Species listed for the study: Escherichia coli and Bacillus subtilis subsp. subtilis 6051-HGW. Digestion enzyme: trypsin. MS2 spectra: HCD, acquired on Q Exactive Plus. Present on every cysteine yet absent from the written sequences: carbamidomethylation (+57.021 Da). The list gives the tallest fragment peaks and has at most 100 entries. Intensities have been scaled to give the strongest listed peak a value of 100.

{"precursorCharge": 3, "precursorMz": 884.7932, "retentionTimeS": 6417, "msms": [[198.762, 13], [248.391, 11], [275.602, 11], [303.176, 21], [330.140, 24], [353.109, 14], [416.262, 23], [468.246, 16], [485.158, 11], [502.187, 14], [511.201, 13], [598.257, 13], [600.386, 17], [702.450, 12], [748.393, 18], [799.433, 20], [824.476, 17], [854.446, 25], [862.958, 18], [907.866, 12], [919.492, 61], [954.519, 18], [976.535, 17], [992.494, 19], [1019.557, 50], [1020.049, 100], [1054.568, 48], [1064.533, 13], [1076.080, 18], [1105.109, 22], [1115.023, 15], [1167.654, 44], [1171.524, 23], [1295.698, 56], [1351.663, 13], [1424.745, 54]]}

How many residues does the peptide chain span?
Peptide length = 25 residues.

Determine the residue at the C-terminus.
R, arginine.

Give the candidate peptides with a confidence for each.
NSQDGISLIQTAEGALTDTHAILQR (prob. 0.99)

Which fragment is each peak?
- 303.176: y2
- 416.262: y3
- 600.386: y5
- 1054.568: y9
- 1167.654: y10
- 1295.698: y12
- 1424.745: y13
- 748.393: y14(2+)
- 862.958: y16(2+)
- 919.492: y17(2+)
- 1019.557: y19(2+)
- 1076.080: y20(2+)
- 330.140: b3
- 502.187: b5
- 854.446: y16-NH3(2+)
- 485.158: b5-NH3
- 598.257: b6-NH3

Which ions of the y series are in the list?
y2, y3, y5, y9, y10, y12, y13, y14, y16, y17, y19 and y20.

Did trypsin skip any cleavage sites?
Zero missed sites.

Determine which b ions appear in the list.
b3 and b5.